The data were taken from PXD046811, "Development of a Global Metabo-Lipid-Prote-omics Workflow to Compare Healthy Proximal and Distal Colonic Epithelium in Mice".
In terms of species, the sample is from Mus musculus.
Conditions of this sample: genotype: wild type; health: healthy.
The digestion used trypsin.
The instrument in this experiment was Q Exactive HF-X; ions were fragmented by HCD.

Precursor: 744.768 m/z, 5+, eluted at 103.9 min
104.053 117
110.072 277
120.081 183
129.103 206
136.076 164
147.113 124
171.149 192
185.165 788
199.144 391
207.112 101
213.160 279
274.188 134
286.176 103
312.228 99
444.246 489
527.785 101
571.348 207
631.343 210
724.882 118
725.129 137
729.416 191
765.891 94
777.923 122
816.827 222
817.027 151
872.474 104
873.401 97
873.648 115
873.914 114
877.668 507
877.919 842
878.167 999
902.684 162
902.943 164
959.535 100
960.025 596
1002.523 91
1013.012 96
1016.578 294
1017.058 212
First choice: LVYADTIKDLLTHC(cam)VIQDDLDKDC(cam)SNMVPAEK
Est. probability: 60%
Precursor neutral mass: 3718.804 Da
What each peak is: y1 147.113, y4 444.246, b2 213.160, y1-H2O 129.103, b9-NH3 1002.523, a2 185.165, Imm-M 104.053, Imm-H 110.072, Imm-Y 136.076